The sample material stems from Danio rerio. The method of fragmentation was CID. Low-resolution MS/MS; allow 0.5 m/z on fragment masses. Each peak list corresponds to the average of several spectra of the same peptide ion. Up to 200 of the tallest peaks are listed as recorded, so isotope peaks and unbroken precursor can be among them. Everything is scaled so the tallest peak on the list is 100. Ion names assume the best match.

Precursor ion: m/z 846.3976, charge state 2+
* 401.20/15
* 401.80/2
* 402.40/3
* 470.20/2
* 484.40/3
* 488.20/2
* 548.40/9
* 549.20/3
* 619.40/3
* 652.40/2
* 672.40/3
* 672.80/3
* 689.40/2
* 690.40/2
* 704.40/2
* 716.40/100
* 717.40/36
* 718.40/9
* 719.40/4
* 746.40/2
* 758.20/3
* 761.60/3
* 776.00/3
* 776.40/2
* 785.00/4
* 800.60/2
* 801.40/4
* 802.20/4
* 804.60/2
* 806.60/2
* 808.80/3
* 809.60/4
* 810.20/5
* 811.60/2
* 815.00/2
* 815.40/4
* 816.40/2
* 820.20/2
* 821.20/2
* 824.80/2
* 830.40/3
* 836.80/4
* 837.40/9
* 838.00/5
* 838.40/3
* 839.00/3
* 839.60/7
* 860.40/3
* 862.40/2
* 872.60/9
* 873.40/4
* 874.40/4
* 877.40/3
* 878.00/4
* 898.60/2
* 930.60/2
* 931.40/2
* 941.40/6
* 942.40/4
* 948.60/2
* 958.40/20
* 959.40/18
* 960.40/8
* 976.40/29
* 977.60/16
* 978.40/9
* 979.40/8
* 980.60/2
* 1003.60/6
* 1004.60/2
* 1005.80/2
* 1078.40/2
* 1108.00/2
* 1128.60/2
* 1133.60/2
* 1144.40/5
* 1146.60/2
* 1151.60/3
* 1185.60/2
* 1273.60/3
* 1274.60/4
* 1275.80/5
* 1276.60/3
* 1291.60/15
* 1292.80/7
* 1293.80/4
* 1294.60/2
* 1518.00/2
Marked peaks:
- 716.40: y6
- 717.40: y6 13C
- 976.40: b10
- 958.40: b10-18
- 977.60: b10 13C
- 1291.60: b13
- 401.20: y3
- 548.40: y4
- 837.40: precursor-18^2
- 872.60: y8
- 1003.60: y9
- 1144.40: b12
- 873.40: y8 13C
- 1274.60: b13-17
- 815.40: y7
- 672.40: b7-17
- 877.40: b9
- 860.40: b9-17
- 619.40: y5
- 1273.60: b13-18
- 816.40: y7 13C
- 689.40: b7
- 1004.60: y9 13C
Proposed sequence: AATNAMEMGVPAFPER
Match confidence: very high, 99%
Chemical formula: C72H114N20O23S2; Theoretical neutral mass: 1690.7807 Da; Bond coverage: 7 of 15; Protein: Staphylococcal nuclease domain-containing protein 1 (snd1, Q7ZT42); Taxon: Danio rerio; Stretches of unproven order: A1-E7, P14-R16